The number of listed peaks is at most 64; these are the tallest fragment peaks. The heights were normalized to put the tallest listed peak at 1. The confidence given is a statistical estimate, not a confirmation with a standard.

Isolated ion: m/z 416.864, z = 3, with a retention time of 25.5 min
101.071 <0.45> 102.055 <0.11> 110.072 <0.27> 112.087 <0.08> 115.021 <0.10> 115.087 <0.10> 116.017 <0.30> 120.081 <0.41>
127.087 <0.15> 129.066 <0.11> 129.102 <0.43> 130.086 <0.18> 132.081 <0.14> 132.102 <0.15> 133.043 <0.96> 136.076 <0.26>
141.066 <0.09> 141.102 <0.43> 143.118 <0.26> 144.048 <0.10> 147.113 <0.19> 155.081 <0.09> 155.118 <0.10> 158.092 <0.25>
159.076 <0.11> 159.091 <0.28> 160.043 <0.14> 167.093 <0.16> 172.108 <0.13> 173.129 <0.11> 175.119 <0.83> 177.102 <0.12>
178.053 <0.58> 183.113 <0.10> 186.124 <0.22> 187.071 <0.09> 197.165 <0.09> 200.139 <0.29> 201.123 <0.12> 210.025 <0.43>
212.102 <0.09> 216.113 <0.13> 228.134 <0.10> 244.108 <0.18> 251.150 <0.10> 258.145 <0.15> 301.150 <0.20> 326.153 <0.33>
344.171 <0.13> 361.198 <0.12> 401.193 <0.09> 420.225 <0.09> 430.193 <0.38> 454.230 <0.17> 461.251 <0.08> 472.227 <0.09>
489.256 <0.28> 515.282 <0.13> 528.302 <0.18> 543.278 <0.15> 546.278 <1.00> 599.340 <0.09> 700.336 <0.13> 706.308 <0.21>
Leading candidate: [Carbamidomethyl]-KDEIC[Carbamidomethyl]GAGWR (moderate, 75%); or KD[Carbamidomethyl]EIC[Carbamidomethyl]GAGWR (very low, 10%); or K[Carbamidomethyl]DEIC[Carbamidomethyl]GAGWR (very low, 5%)
The fragments leave the site open.
Fragment matches (first sequence):
mz,ion
102.055,E immonium
112.087,R-NH3 immonium
133.043,C(cam) immonium
158.092,y1-NH3
159.091,W immonium
175.119,y1
186.124,b1
301.150,b2
344.171,y2-NH3
361.198,y2
401.193,y3-NH3
430.193,b3
472.227,y4-NH3
489.256,y4
515.282,a4
543.278,b4
546.278,y5
706.308,y6

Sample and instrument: The sample under study is from Macrostomum lignano. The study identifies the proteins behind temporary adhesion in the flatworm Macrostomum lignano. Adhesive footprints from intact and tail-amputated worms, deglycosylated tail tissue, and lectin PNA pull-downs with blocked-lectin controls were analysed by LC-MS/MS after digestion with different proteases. Digestion enzyme: trypsin. Fragmentation was carried out by HCD, with Q Exactive as the instrument.